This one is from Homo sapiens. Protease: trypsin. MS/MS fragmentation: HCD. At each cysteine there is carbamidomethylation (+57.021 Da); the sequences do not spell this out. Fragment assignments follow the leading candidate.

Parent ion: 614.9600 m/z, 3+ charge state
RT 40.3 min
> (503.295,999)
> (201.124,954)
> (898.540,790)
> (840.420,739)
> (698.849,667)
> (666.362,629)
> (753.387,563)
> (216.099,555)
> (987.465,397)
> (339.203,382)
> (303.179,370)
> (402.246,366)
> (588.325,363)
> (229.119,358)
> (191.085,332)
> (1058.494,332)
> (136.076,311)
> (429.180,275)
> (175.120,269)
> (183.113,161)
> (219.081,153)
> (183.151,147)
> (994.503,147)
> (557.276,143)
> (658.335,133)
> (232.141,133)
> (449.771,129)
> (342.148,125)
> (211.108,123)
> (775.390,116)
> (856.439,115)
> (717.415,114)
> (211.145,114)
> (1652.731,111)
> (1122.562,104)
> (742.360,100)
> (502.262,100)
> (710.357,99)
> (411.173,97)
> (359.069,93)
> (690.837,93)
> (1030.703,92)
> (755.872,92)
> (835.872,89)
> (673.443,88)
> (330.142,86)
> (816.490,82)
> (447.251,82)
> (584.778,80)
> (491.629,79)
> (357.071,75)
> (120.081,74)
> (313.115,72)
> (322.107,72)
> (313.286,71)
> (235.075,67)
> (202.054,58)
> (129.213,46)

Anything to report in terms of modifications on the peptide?
Yes, the following: oxidation on M9.

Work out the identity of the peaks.
y(1) at 175.120, y(2) at 232.141, y(3) at 303.179, y(4) at 402.246, y(5) at 503.295, y(6) at 666.362, y(7) at 753.387, y(8) at 840.420, y(9) at 987.465, y(10) at 1058.494, y(13) 2+ at 698.849, y(14) 2+ at 742.360, b(2) at 229.119, y(10)-CH4SO at 994.503, y(11)-CH4SO at 1122.562, y(11)-H2O 2+ at 584.778, b(2)-H2O at 211.108, b(3)-H2O at 342.148, b(4)-H2O at 429.180, a(2) at 201.124, int. PL-CO at 183.151, int. MS-CO at 191.085, int. PL at 211.145, int. MS at 219.081, int. M(ox)S at 235.075, int. M(ox)SS at 322.107, int. PLQ at 339.203, int. PLQAM(ox) at 557.276, Y immonium at 136.076

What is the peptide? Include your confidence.
EVMSPLQAM(ox)SSYTVAGR [probable, 90%]

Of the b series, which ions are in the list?
b2.

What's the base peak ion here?
m/z 503.295 is due to y(5), that is, the last 5 residues (TVAGR), charge 1+.

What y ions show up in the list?
y1, y2, y3, y4, y5, y6, y7, y8, y9, y10, y13 and y14.